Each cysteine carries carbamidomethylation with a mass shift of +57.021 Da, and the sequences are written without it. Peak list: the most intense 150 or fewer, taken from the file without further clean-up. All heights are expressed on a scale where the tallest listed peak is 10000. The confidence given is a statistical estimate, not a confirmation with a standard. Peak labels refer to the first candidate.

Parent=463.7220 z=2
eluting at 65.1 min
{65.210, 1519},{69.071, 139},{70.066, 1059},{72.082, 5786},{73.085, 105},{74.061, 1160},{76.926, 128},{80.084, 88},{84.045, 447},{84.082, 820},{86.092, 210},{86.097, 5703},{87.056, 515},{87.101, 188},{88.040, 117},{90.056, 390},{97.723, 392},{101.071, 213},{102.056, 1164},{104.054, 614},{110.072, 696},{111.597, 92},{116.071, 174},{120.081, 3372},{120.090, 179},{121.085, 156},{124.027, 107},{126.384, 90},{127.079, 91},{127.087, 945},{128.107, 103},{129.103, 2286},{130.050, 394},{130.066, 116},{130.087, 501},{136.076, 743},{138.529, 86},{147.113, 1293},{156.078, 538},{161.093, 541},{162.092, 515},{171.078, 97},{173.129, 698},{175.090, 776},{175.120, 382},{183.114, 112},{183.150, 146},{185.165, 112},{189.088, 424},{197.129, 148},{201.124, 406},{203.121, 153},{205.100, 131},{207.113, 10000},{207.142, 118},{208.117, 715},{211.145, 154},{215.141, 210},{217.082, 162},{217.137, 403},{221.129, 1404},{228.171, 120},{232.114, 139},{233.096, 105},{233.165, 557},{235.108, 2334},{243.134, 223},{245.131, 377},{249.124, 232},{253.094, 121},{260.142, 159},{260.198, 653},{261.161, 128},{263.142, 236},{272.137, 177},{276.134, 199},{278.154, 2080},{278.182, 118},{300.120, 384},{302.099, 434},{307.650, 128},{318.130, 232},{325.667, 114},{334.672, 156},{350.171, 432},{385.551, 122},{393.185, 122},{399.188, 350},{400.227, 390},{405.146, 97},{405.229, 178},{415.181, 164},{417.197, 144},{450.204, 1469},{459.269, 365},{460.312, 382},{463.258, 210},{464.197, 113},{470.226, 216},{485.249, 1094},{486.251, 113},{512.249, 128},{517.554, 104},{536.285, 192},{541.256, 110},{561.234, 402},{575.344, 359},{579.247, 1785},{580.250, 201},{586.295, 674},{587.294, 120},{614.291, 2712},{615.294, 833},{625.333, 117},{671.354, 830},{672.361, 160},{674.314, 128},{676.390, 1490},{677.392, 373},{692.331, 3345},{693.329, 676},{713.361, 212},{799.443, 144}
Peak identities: 147.113 (y1), 278.154 (y2), 393.185 (y3), 450.204 (y4), 579.247 (y5), 692.331 (y6), 235.108 (b2), 129.103 (y1-H2O), 130.087 (y1-NH3), 260.142 (y2-H2O), 561.234 (y5-H2O), 674.314 (y6-H2O), 207.113 (a2), 215.141 (int LE-CO), 233.165 (int FL-CO), 243.134 (int LE), 261.161 (int FL), 302.099 (int EGD), 415.181 (int LEGD), 84.045 (immonium E-H2O), 84.082 (immonium K-NH3), 86.097 (immonium L/I), 88.040 (immonium D), 102.056 (immonium E), 104.054 (immonium M), 120.081 (immonium F), 87.101 (immonium L/I isotope), 121.085 (immonium F isotope), 208.117 (a2 isotope), 580.250 (y5 isotope), 693.329 (y6 isotope)
Best hit: SFLEGDMK - 99%
Chemical formula: C40H63N9O14S; Calculated monoisotopic mass: 925.4215 Da; Precursor error: +8.5 ppm; Matched intensity: 52%; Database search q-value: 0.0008; Protein match: Endophilin-B1 (NEMVEDRAFT_v1g169360, A7SDK8); Residues: 149-156; Residues the ladder does not order: S1-F2
Further peaks fit a co-eluting peptide: DRVNEVTDTVLK, charge 3, m/z 463.59; its peaks: 260.198 (y2), 272.137 (b2), 460.312 (y4), 485.249 (b4), 575.344 (y5), 614.291 (b5), 676.390 (y6), 713.361 (b6)

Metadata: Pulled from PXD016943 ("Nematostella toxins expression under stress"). Derived from Nematostella vectensis. Digestion was done with trypsin. The fragmentation method was HCD, and the measurements were made on Q Exactive.